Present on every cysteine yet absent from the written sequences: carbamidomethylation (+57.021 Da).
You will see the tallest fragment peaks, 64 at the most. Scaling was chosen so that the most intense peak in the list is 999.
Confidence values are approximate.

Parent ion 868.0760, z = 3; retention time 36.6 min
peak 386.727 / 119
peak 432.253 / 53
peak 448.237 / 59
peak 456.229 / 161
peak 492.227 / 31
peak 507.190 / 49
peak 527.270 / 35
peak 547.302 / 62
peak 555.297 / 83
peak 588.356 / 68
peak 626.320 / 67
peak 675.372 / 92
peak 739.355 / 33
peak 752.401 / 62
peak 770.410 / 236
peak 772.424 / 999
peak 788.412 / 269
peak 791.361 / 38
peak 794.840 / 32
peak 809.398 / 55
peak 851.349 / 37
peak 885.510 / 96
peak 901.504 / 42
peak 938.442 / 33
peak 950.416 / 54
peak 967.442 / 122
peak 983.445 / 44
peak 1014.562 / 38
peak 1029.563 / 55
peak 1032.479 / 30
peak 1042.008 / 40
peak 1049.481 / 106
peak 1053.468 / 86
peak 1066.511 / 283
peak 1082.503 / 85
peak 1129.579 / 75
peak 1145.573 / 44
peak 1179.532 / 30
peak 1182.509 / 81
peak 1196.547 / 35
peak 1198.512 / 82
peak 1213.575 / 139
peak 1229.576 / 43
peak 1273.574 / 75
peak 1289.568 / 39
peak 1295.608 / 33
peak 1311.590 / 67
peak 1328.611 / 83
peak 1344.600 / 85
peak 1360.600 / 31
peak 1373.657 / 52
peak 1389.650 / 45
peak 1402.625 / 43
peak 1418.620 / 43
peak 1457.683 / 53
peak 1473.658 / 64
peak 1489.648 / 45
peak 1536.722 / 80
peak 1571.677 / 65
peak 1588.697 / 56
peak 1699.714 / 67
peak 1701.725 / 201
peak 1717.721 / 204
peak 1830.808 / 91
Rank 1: none found

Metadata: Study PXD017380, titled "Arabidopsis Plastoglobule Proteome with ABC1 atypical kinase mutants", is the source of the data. Sample: Arabidopsis thaliana. The sample: strain: Col-0; time: 2.5 weeks growth; medium: soil, 16 hour photoperiod. Digestion was done with trypsin. Instrument = Q Exactive.